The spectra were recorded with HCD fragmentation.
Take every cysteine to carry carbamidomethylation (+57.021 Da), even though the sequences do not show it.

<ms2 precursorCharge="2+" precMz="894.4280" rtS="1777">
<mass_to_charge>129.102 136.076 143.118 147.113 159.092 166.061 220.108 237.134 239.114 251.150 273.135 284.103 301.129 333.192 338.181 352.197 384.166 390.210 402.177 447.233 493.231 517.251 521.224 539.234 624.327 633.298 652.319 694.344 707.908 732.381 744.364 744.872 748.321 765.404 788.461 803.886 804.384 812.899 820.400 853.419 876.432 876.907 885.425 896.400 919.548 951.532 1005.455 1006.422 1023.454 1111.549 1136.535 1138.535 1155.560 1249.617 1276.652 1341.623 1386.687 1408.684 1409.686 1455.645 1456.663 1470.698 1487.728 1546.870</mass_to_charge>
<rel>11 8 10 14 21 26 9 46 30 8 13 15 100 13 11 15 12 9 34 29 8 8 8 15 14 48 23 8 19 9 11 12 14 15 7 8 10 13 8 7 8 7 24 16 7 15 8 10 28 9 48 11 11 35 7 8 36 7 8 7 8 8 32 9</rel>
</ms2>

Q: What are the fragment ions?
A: 147.113 [y1]; 333.192 [y2]; 390.210 [y3]; 447.233 [y4]; 633.298 [y6]; 748.321 [y7]; 1023.454 [y9]; 1136.535 [y10]; 1249.617 [y11]; 1386.687 [y12]; 1487.728 [y13]; 744.364 [y13++]; 812.899 [y14++]; 301.129 [b2]; 402.177 [b3]; 539.234 [b4]; 652.319 [b5]; 765.404 [b6]; 1155.560 [b9]; 1341.623 [b11]; 129.102 [y1-H2O]; 1006.422 [y9-NH3]; 1470.698 [y13-NH3]; 803.886 [y14-H2O++]; 804.384 [y14-NH3++]; 384.166 [b3-H2O]; 521.224 [b4-H2O]; 876.432 [b7-NH3]; 1138.535 [b9-NH3]; 273.135 [a2]; 624.327 [a5]; 885.425 [p-H2O++]; 239.114 [internal-HT]; 251.150 [internal-HL]; 352.197 [internal-THL]; 136.076 [Y immonium]; 159.092 [W immonium]; 744.872 [y13++ isotope]

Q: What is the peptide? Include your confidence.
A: YHTHLLQFDGEGGWK (prob. 99%)

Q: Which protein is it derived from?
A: ATP-binding cassette sub-family D member 1 (ABCD1, P33897), residues 666 to 680.